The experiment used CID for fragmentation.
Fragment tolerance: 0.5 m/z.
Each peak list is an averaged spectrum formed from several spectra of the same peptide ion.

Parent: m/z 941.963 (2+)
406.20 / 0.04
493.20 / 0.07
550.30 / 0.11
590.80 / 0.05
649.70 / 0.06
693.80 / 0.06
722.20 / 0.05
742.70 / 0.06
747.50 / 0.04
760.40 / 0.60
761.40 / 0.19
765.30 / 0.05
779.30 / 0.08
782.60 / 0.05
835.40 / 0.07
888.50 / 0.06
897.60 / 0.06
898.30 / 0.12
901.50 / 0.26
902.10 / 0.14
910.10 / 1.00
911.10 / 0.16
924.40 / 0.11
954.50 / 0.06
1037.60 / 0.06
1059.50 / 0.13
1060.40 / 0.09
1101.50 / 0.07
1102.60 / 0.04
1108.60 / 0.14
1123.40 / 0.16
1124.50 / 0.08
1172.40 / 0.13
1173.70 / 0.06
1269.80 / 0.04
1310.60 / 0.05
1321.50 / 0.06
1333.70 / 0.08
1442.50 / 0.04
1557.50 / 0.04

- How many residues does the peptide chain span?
  20 amino acid residues.

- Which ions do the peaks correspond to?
  - 406.20: y(4)
- 493.20: y(5)
- 550.30: y(6)
- 760.40: y(8)
- 897.60: y(9)
- 954.50: y(10)
- 1101.50: y(11)
- 1172.40: y(12)
- 693.80: y(15)++
- 779.30: y(17)++
- 835.40: y(18)++
- 782.60: b(9)
- 1123.40: b(12)
- 1333.70: b(14)
- 1310.60: y(14)-H2O
- 765.30: b(9)-NH3
- 901.50: a(10)
- 761.40: y(8) iso1
- 1102.60: y(11) iso1
- 1124.50: b(12) iso1

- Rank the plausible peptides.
  VNINGGGVAM[+15.9949]GHPLGSSGSR [firm, 99%]

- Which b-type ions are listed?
  b9, b12 and b14.

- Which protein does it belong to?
  Acetyl-CoA acetyltransferase (erg10, Q9UQW6), residues 340 to 359.